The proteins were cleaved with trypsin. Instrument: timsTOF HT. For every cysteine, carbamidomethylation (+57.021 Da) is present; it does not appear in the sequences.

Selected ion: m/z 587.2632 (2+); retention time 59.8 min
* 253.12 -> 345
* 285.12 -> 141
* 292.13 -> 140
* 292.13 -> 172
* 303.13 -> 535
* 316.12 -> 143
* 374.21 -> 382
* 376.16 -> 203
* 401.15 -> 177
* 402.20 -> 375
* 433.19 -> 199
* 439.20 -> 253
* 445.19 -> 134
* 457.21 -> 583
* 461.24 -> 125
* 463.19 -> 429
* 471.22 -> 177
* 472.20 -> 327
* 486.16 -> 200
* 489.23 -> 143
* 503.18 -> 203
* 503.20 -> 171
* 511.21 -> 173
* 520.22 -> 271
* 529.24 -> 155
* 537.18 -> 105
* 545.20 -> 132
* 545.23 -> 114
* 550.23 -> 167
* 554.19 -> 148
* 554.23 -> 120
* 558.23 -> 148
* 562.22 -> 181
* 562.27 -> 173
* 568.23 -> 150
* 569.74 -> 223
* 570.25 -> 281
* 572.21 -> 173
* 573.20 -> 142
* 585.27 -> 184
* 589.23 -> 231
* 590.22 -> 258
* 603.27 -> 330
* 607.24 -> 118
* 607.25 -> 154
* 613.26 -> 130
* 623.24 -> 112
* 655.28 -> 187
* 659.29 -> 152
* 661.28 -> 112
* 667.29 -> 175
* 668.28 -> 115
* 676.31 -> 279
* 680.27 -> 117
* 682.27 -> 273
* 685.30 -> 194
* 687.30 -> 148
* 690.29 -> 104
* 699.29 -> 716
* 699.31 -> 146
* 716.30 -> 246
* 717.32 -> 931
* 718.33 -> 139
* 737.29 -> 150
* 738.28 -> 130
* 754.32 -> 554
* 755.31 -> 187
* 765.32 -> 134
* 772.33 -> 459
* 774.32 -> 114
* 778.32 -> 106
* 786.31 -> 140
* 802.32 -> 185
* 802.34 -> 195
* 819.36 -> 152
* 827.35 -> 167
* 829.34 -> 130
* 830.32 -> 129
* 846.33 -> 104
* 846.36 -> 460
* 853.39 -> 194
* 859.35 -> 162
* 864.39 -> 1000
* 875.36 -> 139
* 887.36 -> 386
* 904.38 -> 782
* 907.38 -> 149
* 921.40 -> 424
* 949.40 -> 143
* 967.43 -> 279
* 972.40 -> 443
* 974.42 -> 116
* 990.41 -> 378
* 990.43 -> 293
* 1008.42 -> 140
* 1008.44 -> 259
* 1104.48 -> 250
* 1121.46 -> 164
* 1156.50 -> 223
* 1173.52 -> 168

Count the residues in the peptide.
Its length is 11 residues.

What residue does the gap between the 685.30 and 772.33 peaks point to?
For a gap of 87.03, the match is serine (S), with residue mass 87.03.

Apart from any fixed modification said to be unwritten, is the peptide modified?
None.

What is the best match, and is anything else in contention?
STNVSNNFGSF (confident)

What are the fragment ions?
864.39 b8+ | 717.32 b7+ | 904.38 b9-NH3+ | 457.21 y4+ | 754.32 y7-H2O+ | 303.13 b3+ | 846.36 b8-H2O+ | 772.33 y7+ | 463.19 internal SNNF | 921.40 b9+ | 374.21 a4+ | 402.20 b4+ | 253.12 y2+ | 603.27 b6+ | 472.20 b5-NH3+ | 990.43 b10-H2O+ | 967.43 y9-H2O+ | 1008.44 b10+ | 439.20 y4-H2O+ | 685.30 y6+ | 853.39 y8-H2O+ | 755.31 y7-NH3+ | 585.27 b6-H2O+ | 471.22 b5-H2O+ | 667.29 y6-H2O+ | 1173.52 prec+ | 699.31 b7-H2O+ | 316.12 internal SNN | 489.23 b5+ | 285.12 b3-H2O+ | 292.13 y3-H2O+ | 554.23 y5-NH3+ | 668.28 y6-NH3+

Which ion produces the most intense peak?
mz=864.39; ion=b8+; description=the first 8 residues (STNVSNNF), charge 1+

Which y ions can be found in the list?
y2, y4, y6 and y7.

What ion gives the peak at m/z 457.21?
The signal at m/z 457.21 is annotated y4+: the last 4 residues (FGSF), charge 1+.